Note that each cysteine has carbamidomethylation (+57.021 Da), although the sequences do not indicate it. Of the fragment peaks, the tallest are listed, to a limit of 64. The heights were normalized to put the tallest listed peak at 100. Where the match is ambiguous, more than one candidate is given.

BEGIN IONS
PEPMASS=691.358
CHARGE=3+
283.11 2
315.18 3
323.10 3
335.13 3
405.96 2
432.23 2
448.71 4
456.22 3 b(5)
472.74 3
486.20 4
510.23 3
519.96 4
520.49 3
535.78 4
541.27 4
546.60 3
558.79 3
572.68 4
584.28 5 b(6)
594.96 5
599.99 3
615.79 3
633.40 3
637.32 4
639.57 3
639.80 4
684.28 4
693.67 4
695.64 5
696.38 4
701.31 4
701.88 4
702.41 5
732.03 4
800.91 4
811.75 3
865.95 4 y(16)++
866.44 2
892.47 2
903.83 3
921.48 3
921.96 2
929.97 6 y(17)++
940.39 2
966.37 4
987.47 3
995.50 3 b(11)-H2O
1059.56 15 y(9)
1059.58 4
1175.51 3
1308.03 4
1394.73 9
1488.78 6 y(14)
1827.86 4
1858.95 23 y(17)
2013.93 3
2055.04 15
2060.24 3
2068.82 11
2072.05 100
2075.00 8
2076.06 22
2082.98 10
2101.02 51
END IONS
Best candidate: GGVQNQSGSVVPTEIKTENK (good)
Mods: none | Theoretical neutral mass: 2071.0546 Da | Intensity explained: 14% | Cleavages seen: 5 of 19 | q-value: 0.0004 | Protein match: Transcription factor 12 (Tcf12, Q61286) | Stretches of unproven order: G1-V3, S7-V11, P12-K20

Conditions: This sample is of Mus musculus origin. The digest was prepared with trypsin. Source instrument: timsTOF Pro 2. Fragments with a clear isotope pattern were recalculated as singly charged ions.